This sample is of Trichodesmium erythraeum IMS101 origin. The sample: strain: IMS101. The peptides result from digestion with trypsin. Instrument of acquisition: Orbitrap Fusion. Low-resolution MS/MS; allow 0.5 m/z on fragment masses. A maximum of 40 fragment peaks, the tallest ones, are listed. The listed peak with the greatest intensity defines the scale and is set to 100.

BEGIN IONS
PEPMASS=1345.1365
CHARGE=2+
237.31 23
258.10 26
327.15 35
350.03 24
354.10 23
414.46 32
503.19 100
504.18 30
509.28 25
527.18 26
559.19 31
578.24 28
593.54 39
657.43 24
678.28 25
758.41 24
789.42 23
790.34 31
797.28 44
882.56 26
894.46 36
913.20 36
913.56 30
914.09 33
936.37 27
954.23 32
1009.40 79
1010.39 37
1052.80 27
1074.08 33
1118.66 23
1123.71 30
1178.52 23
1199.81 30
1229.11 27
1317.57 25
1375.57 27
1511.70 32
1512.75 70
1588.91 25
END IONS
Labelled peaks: 503.19 (y5+) | 1317.57 (y13+) | 1511.70 (y15+) | 1178.52 (b11+) | 327.15 (b3-H2O+) | 578.24 (b5-NH3+) | 789.42 (b7-H2O+) | 790.34 (b7-NH3+) | 504.18 (y5+ M+1)
Top candidate: SEQSYVLQAGDPPGPEVGFIDPDSGK, probability 60%
Neutral mass: 2688.258 Da